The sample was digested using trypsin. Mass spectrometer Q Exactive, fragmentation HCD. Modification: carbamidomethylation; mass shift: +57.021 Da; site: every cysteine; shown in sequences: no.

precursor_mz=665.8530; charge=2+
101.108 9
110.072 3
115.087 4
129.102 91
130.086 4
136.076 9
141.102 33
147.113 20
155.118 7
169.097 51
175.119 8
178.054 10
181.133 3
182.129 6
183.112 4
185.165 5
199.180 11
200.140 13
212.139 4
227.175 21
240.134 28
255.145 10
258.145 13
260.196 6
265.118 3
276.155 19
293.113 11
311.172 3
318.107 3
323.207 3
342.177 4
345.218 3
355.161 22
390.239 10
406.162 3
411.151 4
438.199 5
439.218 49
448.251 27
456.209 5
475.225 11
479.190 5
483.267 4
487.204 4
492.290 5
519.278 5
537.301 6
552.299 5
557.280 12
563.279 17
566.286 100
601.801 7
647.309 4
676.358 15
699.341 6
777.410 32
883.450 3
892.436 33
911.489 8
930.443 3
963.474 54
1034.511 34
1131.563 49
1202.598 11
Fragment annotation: {"175.12": "y1", "448.25": "y4", "563.28": "y5", "676.36": "y6", "777.41": "y7", "892.44": "y8", "963.47": "y9", "1034.51": "y10", "1131.56": "y11", "566.29": "y11(2+)", "1202.60": "y12", "601.80": "y12(2+)", "200.14": "b2", "883.45": "b9", "557.28": "y11-H2O(2+)", "182.13": "b2-H2O", "183.11": "b2-NH3", "101.11": "a1", "141.10": "internal AP-CO", "169.10": "internal AP", "240.13": "internal APA", "311.17": "internal APAA", "355.16": "internal PAAD", "456.21": "internal PAADT"}
Hits:
1. KAPAADTIDATTR	0.99
Modifications: none
Formula: C55H95N17O21
Explained intensity: 59%
Cleavages seen: 10 of 12